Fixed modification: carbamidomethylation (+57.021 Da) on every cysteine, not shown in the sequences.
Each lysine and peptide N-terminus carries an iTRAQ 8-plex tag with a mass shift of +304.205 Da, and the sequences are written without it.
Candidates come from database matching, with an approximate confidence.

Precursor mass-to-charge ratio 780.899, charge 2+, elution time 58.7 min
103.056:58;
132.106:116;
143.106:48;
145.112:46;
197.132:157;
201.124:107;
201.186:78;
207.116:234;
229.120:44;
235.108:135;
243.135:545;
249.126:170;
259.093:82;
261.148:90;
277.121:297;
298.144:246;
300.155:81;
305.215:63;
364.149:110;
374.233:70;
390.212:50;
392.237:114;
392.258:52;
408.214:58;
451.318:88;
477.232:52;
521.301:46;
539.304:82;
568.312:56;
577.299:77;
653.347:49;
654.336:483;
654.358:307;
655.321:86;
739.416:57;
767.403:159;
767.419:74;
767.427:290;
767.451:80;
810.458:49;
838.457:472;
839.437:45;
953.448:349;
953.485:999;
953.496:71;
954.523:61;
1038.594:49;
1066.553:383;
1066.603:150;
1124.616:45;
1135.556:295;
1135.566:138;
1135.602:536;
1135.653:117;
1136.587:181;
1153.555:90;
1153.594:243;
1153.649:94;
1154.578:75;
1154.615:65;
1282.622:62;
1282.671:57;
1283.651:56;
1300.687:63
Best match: SFDLADLSFEL
Conf.: near certain
Formula: C65[13C]7H109N14[15N]O23 | Calculated monoisotopic mass: 1559.8026 Da | Share of listed intensity explained: 50% | Bond coverage: 8 of 10
Explained peaks: 201.124 [internal LS], 235.108 [internal SF], 243.135 [y2-H2O], 261.148 [y2], 300.155 [internal DLA], 364.149 [internal SFE], 408.214 [y3], 477.232 [y4-H2O], 521.301 [b2-H2O], 539.304 [b2], 654.336 [b3], 767.427 [b4], 810.458 [a5], 838.457 [b5], 953.485 [b6], 1066.553 [b7], 1135.602 [b8-H2O], 1153.594 [b8], 1282.671 [b9-H2O], 1300.687 [b9]

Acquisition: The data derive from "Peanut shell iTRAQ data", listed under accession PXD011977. The sample material stems from Arachis hypogaea. Sample conditions: run type: fraction series; material: shell; extract: high-pH reversed-phase peptide fraction; itraq channels: mixed treatment conditions. The sample was digested using trypsin. Instrument: TripleTOF 5600.